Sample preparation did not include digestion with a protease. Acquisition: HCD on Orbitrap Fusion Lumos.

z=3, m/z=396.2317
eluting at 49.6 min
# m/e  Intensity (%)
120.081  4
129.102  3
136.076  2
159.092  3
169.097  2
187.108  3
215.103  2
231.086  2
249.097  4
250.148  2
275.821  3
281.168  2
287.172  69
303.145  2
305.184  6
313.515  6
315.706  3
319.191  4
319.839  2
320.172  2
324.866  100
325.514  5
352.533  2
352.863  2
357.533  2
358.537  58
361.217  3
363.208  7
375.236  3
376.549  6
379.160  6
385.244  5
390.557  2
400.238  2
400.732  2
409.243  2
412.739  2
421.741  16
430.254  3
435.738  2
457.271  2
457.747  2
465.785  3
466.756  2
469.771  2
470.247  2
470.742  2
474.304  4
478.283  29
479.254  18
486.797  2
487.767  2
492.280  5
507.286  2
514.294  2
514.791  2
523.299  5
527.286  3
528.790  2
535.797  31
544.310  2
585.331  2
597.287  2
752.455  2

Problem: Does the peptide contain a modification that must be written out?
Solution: None to report.

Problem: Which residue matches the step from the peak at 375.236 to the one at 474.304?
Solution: Delta = 99.068; match: valine (V) (residue mass 99.068).

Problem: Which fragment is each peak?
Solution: 159.092 immonium W | 187.108 a2 | 215.103 b2 | 315.706 y5(2+) | 324.866 y7(3+) | 363.208 y8(3+) | 375.236 y3 | 385.244 y6-17(2+) | 390.557 p-17(3+) | 474.304 y4 | 478.283 y7-17(2+) | 486.797 y7(2+) | 535.797 y8-17(2+) | 544.310 y8(2+)

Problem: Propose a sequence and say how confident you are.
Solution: VDWRRVSRL (99%)